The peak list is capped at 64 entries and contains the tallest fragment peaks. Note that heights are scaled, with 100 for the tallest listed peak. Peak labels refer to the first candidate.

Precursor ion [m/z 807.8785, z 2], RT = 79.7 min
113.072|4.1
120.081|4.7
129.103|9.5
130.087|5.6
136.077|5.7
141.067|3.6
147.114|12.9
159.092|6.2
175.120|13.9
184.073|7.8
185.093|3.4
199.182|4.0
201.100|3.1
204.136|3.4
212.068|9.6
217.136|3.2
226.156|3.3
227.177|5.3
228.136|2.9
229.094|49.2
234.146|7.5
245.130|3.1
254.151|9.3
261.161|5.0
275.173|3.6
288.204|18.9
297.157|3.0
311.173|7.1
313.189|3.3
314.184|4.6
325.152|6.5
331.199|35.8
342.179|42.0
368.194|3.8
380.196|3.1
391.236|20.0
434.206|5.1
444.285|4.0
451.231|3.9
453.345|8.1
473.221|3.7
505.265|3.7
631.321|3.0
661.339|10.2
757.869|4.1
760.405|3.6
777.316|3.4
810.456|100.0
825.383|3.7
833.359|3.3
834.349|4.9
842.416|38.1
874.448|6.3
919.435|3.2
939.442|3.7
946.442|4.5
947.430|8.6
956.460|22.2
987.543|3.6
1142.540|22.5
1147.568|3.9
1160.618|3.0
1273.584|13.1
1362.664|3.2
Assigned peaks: 229.094: b2; 342.179: b3; 842.416: y7; 1142.540: y9; 956.460: y8; 288.204: y2; 175.120: y1; 1273.584: y10; 212.068: b2-NH3; 325.152: b3-NH3; 159.092: immonium W; 314.184: a3; 825.383: y7-NH3; 473.221: b4; 939.442: y8-NH3; 201.100: a2; 631.321: y5; 228.136: int NL
Candidate: NNLMWNPNNNDLR
Conf.: 0.99
Formula: C67H103N23O22S | Calculated mass: 1613.7369 Da | Mass error: +3.4 ppm | Cleavages seen: 8 of 12 | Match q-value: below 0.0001 | Taxon: Candida albicans | Stretches of unproven order: P7-N8, N9-D11

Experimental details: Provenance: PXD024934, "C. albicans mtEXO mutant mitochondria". organism=Candida albicans. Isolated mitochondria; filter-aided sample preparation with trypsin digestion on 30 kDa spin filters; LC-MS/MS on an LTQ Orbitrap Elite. The sample: material: isolated mitochondria; extract: FASP trypsin digest. The digesting enzyme was trypsin. The measurements used LTQ Orbitrap Elite as the mass spectrometer and HCD for fragmentation.